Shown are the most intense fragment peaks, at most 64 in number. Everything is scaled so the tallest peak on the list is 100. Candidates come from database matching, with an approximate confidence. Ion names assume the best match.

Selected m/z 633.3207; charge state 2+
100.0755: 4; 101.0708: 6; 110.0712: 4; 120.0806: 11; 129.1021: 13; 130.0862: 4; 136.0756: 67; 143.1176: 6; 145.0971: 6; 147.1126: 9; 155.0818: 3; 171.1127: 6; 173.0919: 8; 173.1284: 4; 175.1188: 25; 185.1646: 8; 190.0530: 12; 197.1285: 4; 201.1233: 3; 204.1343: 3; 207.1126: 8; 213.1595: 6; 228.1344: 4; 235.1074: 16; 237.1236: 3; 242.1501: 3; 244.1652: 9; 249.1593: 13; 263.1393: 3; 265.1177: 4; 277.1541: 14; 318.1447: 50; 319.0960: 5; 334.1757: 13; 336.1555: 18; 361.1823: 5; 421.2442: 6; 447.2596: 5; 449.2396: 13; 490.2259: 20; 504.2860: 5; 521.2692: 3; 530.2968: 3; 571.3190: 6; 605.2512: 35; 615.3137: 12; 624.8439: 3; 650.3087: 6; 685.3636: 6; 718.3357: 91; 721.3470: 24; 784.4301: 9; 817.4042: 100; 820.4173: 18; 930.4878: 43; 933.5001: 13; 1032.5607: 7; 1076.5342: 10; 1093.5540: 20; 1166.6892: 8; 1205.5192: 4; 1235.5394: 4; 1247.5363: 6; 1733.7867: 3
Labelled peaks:
136.08	imm. Y
145.10	a2
155.08	b2-H2O
173.09	b2
175.12	y1
185.16	int LV-CO
213.16	int LV
237.12	int TY-CO
249.16	int YL-CO
265.12	int TY
277.15	int YL
318.14	b3-H2O
336.16	b3
361.18	y3
421.24	a4
449.24	b4
490.23	y4
530.30	b5-H2O
605.25	y5
718.34	y6
817.40	y7
930.49	y8
1076.53	y9-NH3
1093.55	y9
Shortlist:
1. ATYLVLDEADR | near certain
Mods: none
Elemental formula: C55H88N14O20
Calculated mass: 1264.6299 Da
Mass error: -2.4 ppm
Intensity explained: 66%
Bonds covered: 8 of 10
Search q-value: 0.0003
Neutral mass: 1264.627 Da

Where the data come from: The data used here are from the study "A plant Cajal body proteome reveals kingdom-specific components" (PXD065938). The sample was taken from Nicotiana benthamiana. Sample conditions: material: leaf nuclear fractions and isolated Cajal bodies; extract: fluorescence-activated sorted nuclei and particles, crosslink reversed; method: label-free, Orbitrap Exploris 480, top20 HCD; pooled peak list. enzyme=trypsin. The software merged each recognised isotope cluster into one peak at charge 1.